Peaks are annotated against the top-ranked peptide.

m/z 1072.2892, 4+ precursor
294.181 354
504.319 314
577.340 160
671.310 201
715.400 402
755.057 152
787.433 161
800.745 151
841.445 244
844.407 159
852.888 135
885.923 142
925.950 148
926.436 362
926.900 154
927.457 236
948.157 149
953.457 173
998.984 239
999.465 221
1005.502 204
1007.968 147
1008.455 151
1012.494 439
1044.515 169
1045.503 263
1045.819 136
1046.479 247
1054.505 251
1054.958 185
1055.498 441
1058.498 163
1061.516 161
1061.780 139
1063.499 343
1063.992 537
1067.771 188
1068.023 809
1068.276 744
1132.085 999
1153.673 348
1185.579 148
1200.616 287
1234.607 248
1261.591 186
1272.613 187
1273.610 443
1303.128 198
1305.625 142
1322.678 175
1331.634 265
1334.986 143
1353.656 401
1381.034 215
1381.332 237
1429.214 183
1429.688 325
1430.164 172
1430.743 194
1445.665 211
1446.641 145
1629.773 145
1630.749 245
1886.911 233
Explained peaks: {"y2": 294.181, "y4": 504.319, "y7": 787.433, "y10": 1153.673, "y10(2+)": 577.340, "y12(2+)": 715.400, "y14(2+)": 841.445, "y19(2+)": 1132.085, "y19(3+)": 755.057, "y20(2+)": 1200.616, "y20(3+)": 800.745, "y34(3+)": 1272.613, "y37(3+)": 1353.656, "b12": 1273.610, "b14": 1445.665, "b16": 1629.773, "b19": 1886.911, "b20(2+)": 1012.494, "b25(2+)": 1303.128, "b35(3+)": 1261.591, "b37(3+)": 1331.634, "b18-NH3(2+)": 885.923, "prec-H2O(4+)": 1067.771, "prec-NH3(4+)": 1068.023, "prec-NH3(4+) iso1": 1068.276}
Top candidate: NLGSVDFPRTADGDLAGTVHPQLQDHDFEPLRPGEPIFK [90%]
Calculated monoisotopic mass: 4285.1192 Da | Mass error: +2.0 ppm | Explained intensity: 50% | Bonds covered: 13 of 38 | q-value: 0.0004 | Protein match: N-acyl-aromatic-L-amino acid amidohydrolase (carboxylate-forming) (Acy3, Q91XE4) | Location: 224-262 | Protein's organism: Mus musculus | Order not shown by the fragments: N1-L2, G3-V5, D6-D12, G13-D14, L15-A16, G17-V19, P21-D25, H26-D27, F28-E29, P30-R32, P33-E35, P36-I37, F38-K39

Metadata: The sample originates from Mus musculus. Recorded for this sample: strain: NRAS-mutated mouse melanoma cells; material: cultured melanoma cells; medium: HAM F-12 with 10% fetal bovine serum; extract: anti-ARAF immunoprecipitation, on-bead tryptic digest. Proteolysis was carried out with trypsin. Data were collected with HCD fragmentation on Q Exactive HF-X.